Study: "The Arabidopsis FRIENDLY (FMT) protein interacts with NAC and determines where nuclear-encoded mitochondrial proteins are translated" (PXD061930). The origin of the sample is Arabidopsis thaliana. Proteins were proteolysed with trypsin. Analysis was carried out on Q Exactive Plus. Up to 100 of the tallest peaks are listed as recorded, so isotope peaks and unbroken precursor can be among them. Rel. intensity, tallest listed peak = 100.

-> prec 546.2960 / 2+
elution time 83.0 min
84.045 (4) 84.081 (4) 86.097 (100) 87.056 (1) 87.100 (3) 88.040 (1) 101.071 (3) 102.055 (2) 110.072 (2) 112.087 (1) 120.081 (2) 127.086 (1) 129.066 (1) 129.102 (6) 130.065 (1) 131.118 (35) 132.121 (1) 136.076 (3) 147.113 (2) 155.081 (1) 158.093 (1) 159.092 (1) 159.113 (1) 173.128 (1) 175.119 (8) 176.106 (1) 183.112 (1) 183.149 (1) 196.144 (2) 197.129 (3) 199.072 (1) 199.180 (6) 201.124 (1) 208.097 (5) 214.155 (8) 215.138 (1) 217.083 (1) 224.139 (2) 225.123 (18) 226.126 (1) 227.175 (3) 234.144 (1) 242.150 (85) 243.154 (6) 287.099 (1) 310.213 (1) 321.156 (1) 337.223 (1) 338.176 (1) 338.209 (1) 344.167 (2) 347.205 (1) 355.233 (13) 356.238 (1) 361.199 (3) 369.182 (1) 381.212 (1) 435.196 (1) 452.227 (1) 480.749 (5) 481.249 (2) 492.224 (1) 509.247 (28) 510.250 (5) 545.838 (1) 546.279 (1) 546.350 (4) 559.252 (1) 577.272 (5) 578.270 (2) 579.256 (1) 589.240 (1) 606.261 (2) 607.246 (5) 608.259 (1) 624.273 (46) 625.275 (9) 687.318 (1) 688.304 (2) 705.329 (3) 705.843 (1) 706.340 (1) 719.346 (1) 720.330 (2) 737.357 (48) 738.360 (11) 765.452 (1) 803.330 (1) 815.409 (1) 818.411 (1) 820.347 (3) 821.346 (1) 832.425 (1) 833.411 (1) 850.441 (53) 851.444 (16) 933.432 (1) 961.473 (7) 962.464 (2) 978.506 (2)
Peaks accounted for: 84.045 immonium Q-NH3, 86.097 immonium L/I, 87.056 immonium N, 87.100 immonium L/I isotope, 101.071 immonium Q, 112.087 immonium R-NH3, 136.076 immonium Y, 158.093 y1-NH3+, 175.119 y1+, 199.180 int IL-CO, 214.155 a2+, 224.139 b2-H2O+, 225.123 b2-NH3+, 226.126 b2-NH3+ isotope, 227.175 int IL, 242.150 b2+, 243.154 b2+ isotope, 287.099 int N[Deamidated]GN, 321.156 y2-NH3+, 337.223 b3-H2O+, 338.209 b3-NH3+, 355.233 b3+, 356.238 b3+ isotope, 369.182 y6++, 435.196 y3-NH3+, 452.227 y3+, 492.224 y4-NH3+, 509.247 y4+, 510.250 y4+ isotope, 607.246 y5-NH3+, 624.273 y5+, 625.275 y5+ isotope, 720.330 y6-NH3+, 737.357 y6+, 738.360 y6+ isotope, 833.411 y7-NH3+, 850.441 y7+, 851.444 y7+ isotope, 961.473 y8-NH3+, 978.506 y8+
Peptide matches:
1. LQILN[Deamidated]GNYR, high
Modifications: deamidation on N5 | Mass error: +0.3 ppm | Share of listed intensity explained: 80% | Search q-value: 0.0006 | Measured neutral mass: 1090.577 Da | Residues whose order the peaks leave open: N7-Y8